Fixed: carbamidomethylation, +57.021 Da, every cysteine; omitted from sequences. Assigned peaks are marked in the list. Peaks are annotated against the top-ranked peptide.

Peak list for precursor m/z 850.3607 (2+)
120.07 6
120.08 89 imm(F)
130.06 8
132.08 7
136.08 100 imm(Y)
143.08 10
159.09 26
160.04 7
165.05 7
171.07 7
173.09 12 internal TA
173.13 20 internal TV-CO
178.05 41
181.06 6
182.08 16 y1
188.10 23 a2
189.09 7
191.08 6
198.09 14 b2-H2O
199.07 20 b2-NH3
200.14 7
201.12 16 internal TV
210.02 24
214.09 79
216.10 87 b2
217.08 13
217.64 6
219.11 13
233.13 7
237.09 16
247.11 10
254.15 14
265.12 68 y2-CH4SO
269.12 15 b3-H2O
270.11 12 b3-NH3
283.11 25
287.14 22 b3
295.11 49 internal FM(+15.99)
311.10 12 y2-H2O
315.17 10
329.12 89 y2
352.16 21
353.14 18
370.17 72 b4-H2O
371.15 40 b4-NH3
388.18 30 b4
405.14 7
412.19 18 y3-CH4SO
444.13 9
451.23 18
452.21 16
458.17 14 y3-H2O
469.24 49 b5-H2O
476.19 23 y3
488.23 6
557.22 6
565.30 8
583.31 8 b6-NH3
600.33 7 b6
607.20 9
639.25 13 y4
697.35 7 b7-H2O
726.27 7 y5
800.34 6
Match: NTATVLDSDGSYFM(+15.99)Y
Probability correct: 99%
Also possible: n/a
Modified residues: oxidation on M14
Monoisotopic mass: 1698.7083 Da
Error: -0.9 ppm
Explained intensity: 66%
Bond coverage: 9 of 14
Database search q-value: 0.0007
Measured neutral mass: 1698.707 Da
Specificity: one end was not made by the enzyme

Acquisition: Species of origin: Mus musculus. Sample conditions: strain: C57BL/6J; material: testis; time: 8 weeks of age; extract: calmodulin immunoprecipitation eluate. The digesting enzyme was trypsin. Spectrometer: Q Exactive HF. Where isotope peaks gave a fragment's charge, it was converted to its singly charged m/z.